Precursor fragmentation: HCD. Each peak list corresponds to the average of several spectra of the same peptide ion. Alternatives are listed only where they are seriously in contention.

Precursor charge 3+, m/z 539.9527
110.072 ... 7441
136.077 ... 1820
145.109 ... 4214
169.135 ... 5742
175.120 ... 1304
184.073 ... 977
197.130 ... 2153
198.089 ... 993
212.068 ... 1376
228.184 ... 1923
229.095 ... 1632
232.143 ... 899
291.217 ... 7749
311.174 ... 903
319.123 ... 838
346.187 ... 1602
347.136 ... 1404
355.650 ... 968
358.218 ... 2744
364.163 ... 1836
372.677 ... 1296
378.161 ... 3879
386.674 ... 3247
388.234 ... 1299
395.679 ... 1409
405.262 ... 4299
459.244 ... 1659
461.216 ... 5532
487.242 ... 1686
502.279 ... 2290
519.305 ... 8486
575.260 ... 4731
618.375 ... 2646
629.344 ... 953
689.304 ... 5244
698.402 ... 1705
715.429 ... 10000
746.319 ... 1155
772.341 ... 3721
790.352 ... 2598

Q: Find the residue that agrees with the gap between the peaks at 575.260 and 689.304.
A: Measured gap 114.044 versus residue mass 114.043: a match to asparagine (N).

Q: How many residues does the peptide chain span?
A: Residue count: 12.

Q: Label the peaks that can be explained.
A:
m/z 291.217: y1
m/z 405.262: y2
m/z 519.305: y3
m/z 618.375: y4
m/z 715.429: y5
m/z 358.218: y5^2
m/z 232.143: b1
m/z 346.187: b2
m/z 461.216: b3
m/z 575.260: b4
m/z 689.304: b5
m/z 790.352: b6
m/z 388.234: y2-NH3
m/z 502.279: y3-NH3
m/z 698.402: y5-NH3
m/z 772.341: b6-H2O
m/z 169.135: internal PV-CO
m/z 197.130: internal PV
m/z 229.095: internal NN
m/z 311.174: internal PVN
m/z 145.109: tag ion

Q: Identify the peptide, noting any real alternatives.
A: (itraq4)-SNDNNTLPVNNK(itraq4) (99%)

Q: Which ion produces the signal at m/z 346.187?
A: At m/z 346.187: b2, corresponding to the first 2 residues (SN), charge 1+.

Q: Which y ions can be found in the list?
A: y1, y2, y3, y4 and y5.

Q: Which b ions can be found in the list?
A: b1, b2, b3, b4, b5 and b6.